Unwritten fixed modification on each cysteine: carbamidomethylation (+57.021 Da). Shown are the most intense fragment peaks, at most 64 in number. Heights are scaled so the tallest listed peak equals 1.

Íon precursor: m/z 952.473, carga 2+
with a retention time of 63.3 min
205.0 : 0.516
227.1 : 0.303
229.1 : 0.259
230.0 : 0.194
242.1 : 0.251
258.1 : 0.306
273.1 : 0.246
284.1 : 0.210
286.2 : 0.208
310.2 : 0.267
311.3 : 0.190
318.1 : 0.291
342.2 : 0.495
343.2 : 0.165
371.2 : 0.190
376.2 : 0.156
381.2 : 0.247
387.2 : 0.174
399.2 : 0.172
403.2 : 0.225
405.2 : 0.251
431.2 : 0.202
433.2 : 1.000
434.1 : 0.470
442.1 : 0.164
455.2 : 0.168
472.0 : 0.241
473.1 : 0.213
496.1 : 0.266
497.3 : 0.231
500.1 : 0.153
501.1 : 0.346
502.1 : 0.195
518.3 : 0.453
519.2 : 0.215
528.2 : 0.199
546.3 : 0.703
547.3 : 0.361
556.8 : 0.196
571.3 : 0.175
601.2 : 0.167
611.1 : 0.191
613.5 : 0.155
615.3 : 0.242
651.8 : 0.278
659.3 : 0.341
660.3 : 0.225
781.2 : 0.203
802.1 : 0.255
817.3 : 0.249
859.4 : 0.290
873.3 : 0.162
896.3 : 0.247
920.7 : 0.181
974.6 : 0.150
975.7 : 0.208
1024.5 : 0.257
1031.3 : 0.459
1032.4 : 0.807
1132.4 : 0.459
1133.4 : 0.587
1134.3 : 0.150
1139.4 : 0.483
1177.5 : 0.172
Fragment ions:
433.2 b4
546.3 b5
205.0 b2
1031.3 y9
1132.4 y10
518.3 a5
659.3 b6
318.1 b3
859.4 y7
310.2 y2
496.1 y4
405.2 a4
381.2 y3
528.2 b5-H2O
611.1 y5
Call: GFIDIILTGDTFDDAYK
Confidence: confident, 99%
Intensity explained: 33%
Cleavages seen: 12 of 16
Source protein: L-threonine dehydratase (ilvA, A0A0C3L5L9)
Taxon: Bacillus subtilis

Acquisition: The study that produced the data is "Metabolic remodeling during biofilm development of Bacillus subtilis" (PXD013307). Sample source (organism): Bacillus subtilis subsp. subtilis NCIB 3610 = ATCC 6051 = DSM 10. Sample details: strain: NCIB 3610; material: pellicle biofilm cells; time: 28 h. Proteins were subjected to digestion with trypsin. MS2 fragmentation method: HCD. Fragments were measured at unit resolution, so match them within 0.5 m/z.